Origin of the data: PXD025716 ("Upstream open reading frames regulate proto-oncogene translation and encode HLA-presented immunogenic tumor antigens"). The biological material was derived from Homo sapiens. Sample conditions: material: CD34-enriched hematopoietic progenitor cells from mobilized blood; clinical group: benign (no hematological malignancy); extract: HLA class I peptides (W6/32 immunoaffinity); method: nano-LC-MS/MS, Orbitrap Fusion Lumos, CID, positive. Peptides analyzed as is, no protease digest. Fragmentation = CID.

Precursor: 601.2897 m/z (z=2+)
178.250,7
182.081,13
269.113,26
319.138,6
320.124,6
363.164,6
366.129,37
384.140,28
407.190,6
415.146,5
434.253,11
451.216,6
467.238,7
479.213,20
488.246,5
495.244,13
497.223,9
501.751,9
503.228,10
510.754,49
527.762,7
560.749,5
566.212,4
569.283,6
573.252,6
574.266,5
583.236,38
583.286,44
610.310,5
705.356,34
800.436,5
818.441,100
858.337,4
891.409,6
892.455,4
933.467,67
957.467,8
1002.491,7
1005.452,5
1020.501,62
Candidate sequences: {"HPVEELLDSY": 0.99}
Modifications: none
Monoisotopic mass: 1200.5663 Da
Intensity explained: 69%
Bond coverage: 5 of 9
From protein: Phosphatidylinositol 4-phosphate 3-kinase C2 domain-containing subunit alpha (PIK3C2A, O00443)
Location: 548-557
Neutral mass: 1200.565 Da
Order taken from the database: H1-E5
Fragment annotation:
ion	m/z
b7	818.441
b8	933.467
b9	1020.501
b9(2+)	510.754
y3-H2O	366.129
b6	705.356
y3	384.140
y2	269.113
y4-H2O	479.213
y1	182.081
b9-H2O(2+)	501.751
y4	497.223
b8(2+)	467.238
b9-H2O	1002.491
y5	610.310
b7-H2O	800.436
b5-H2O	574.266